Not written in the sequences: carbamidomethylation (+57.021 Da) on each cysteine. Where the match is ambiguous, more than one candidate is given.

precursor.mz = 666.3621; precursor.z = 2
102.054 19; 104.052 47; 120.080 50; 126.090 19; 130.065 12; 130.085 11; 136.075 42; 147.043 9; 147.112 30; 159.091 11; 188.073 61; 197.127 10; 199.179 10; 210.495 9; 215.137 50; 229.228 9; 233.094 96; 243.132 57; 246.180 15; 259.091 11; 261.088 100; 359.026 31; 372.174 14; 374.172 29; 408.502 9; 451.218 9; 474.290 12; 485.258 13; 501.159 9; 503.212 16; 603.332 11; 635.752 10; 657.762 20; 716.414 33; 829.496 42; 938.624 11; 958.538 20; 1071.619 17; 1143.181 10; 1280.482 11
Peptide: MELEIIEEVVK
ID confidence: 0.99
Other possibilities: -
Calculated monoisotopic mass: 1330.7054 Da | Precursor mass error: +3.2 ppm | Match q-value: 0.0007 | Protein match: Bm11028 (Bm11028, A0A0H5SR87) | Position in protein: 132-142 | Order not shown by the fragments: M1-E2, E8-V9
Peak annotations:
102.054 → Imm-E
104.052 → Imm-M
130.085 → y1-17
147.112 → y1
215.137 → internal EL-28
233.094 → a2
243.132 → internal EL
246.180 → y2
259.091 → internal EE
261.088 → b2
372.174 → internal ELE
374.172 → b3
474.290 → y4
485.258 → internal ELEI
503.212 → b4
603.332 → y5
716.414 → y6
829.496 → y7
958.538 → y8
1071.619 → y9

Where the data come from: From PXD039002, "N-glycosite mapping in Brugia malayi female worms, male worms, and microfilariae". Species: Brugia malayi. The sample: material: whole worms; time: adult female; treatment: PNGase F deglycosylation in 18O water; extract: total tryptic peptides (no enrichment). Peptides were generated by digestion with trypsin. Mass spectrometer: Q Exactive. Fragmentation method: HCD.